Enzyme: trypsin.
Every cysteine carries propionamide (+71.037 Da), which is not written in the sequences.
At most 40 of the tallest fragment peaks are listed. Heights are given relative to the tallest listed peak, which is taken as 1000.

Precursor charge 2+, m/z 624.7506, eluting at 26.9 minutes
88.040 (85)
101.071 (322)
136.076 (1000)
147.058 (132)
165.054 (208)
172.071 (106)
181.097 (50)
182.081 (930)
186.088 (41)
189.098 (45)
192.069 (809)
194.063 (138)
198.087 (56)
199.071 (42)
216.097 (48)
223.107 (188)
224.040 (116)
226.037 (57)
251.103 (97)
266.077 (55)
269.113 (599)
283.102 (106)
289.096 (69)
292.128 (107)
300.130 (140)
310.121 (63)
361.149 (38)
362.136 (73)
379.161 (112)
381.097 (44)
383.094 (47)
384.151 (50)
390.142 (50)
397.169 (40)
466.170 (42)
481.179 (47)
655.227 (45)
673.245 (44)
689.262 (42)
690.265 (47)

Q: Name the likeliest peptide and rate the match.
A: NGQTNCYQSY, near certain, 99%

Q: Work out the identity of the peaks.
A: 101.071 [Q immonium] | 136.076 [Y immonium] | 172.071 [b2] | 182.081 [y1] | 186.088 [GQ internal] | 198.087 [TN-H2O internal] | 216.097 [TN internal] | 251.103 [y2-H2O] | 269.113 [y2] | 283.102 [b3-NH3] | 289.096 [NC internal] | 292.128 [YQ internal] | 300.130 [b3] | 379.161 [y3-H2O] | 384.151 [b4-NH3] | 390.142 [TNC internal] | 397.169 [y3] | 689.262 [b6]

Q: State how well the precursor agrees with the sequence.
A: Expected m/z 624.7511; deviation -0.8 ppm.

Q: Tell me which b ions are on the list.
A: b2, b3 and b6.

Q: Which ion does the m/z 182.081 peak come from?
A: What appears at m/z 182.081 is y1, namely the last residue (Y), charge 1+.

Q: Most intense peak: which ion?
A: m/z 136.076, ion Y immonium, the immonium ion of tyrosine.